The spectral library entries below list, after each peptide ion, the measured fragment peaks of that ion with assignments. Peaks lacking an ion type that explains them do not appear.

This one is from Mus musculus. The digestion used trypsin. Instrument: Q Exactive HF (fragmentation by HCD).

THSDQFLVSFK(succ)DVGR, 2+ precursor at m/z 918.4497
101.071 50 imm(Q)
110.072 269 imm(H)
120.081 94 imm(F)
175.119 159 y1
211.120 104 a2
221.104 66 b2-H2O
225.099 58 HS internal
232.140 94 y2
239.114 999 b2
308.135 43 b3-H2O
326.144 133 b3
331.209 336 y3
441.173 111 b4
446.237 58 y4
569.233 93 b5
674.347 45 y5
716.298 100 b6
821.416 42 y6
829.387 88 b7
908.447 196 y7
909.940 41 p-NH3++
928.451 53 b8
1007.517 129 y8
1120.599 101 y9
1267.669 71 y10
1597.786 106 y13
Confidence in the match: 99%

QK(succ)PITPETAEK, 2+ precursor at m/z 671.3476
101.071 229 a1
129.102 310 y1-H2O
130.086 145 y1-NH3
147.112 203 y1
258.146 103 y2-H2O
294.181 87 PIT-H2O internal
312.192 217 PIT internal
339.167 246 b2-H2O
340.150 235 b2-NH3
347.193 94 y3
357.176 463 b2
399.187 93 PETA internal
448.239 155 y4
493.262 112 y9++
528.233 103 PETAE internal
662.346 196 p-H2O++
674.334 774 y6
775.382 376 y7
985.519 999 y9
Confidence in the match: 99%

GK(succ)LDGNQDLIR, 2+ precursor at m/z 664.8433
175.119 374 y1
201.123 82 LD-CO internal
229.117 67 LD internal
268.129 189 b2-H2O
269.111 126 b2-NH3
286.139 999 b2
288.203 113 y2
399.224 87 b3
401.286 214 y3
516.313 89 y4
644.372 74 y5
758.412 58 y6
815.435 452 y7
913.432 58 y8-NH3
930.463 570 y8
1043.547 616 y9
Confidence in the match: 99%